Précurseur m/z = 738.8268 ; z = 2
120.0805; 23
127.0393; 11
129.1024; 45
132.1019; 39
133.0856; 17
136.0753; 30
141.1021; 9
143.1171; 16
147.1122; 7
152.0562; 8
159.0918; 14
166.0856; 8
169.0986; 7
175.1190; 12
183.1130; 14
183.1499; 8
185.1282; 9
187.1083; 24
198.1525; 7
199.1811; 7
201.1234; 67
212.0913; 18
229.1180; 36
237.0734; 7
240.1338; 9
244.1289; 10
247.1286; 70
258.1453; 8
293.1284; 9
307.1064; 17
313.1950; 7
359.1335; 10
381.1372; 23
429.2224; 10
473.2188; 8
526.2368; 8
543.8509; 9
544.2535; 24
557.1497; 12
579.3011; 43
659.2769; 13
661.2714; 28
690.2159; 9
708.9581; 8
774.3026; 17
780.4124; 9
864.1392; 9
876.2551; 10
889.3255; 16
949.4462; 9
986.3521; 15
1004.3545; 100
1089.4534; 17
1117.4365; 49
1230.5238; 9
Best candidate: KGGWDDDDDLLDL (prob. 99%)
Error: -1.7 ppm | Bonds covered: 9 of 12 | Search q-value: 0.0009 | Observed mass: 1475.639 Da
Ion assignments: 132.1019: y(1)+ | 159.0918: imm. W | 169.0986: b(2)-NH3+ | 229.1180: y(2)-H2O+ | 247.1286: y(2)+ | 359.1335: int GWD | 429.2224: b(4)+ | 526.2368: b(5)-H2O+ | 544.2535: b(5)+ | 659.2769: b(6)+ | 774.3026: b(7)+ | 889.3255: b(8)+ | 986.3521: b(9)-H2O+ | 1004.3545: b(9)+ | 1117.4365: b(10)+ | 1230.5238: b(11)+

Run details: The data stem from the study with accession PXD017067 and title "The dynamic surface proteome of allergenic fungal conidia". Sample conditions: strain: CEA10; material: resting conidia. The proteins underwent trypsin digestion. Tandem mass spectra were obtained on Q Exactive.